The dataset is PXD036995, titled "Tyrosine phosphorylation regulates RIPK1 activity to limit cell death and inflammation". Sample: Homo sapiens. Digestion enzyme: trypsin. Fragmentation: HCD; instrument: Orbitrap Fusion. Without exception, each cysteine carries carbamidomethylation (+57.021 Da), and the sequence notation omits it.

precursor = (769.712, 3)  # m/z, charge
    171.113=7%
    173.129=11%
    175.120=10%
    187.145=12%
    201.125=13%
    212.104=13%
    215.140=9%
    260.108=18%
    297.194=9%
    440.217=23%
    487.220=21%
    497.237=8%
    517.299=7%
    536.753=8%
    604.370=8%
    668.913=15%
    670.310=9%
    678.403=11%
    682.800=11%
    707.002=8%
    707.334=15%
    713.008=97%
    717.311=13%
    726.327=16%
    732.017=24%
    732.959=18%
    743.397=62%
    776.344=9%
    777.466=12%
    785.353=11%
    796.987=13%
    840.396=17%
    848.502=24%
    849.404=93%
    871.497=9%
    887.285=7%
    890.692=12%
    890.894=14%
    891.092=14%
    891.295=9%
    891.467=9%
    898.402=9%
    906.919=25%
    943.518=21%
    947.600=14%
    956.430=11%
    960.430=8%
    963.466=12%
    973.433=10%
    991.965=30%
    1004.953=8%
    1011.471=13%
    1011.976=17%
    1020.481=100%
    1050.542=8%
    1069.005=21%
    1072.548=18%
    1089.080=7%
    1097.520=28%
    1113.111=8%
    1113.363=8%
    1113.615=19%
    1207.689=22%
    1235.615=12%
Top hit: LGPGGLDPVEVYESLPEELQK and a calcium ion in place of two protons (+37.947 Da), position not fixed by the fragments (confidence 90%)
Source protein: Hsp90 co-chaperone Cdc37 (CDC37, Q16543); Protein positions: 287-307; Protein's organism: Homo sapiens; Neutral mass: 2306.114 Da
Identified fragments: 517.299 (y4) | 743.397 (y6) | 943.518 (y8) | 1072.548 (y9) | 1235.615 (y10) | 849.404 (y14++) | 906.919 (y15++) | 963.466 (y16++) | 991.965 (y17++) | 1020.481 (y18++) | 1069.005 (y19++) | 713.008 (y19+++) | 1097.520 (y20++) | 732.017 (y20+++) | 171.113 (b2) | 973.433 (b10) | 840.396 (y14-H2O++) | 898.402 (y15-NH3++) | 1011.471 (y18-H2O++) | 1011.976 (y18-NH3++) | 173.129 (int(SL-CO)) | 201.125 (int(SL)) | 212.104 (int(GPG)) | 440.217 (int(PGGLD))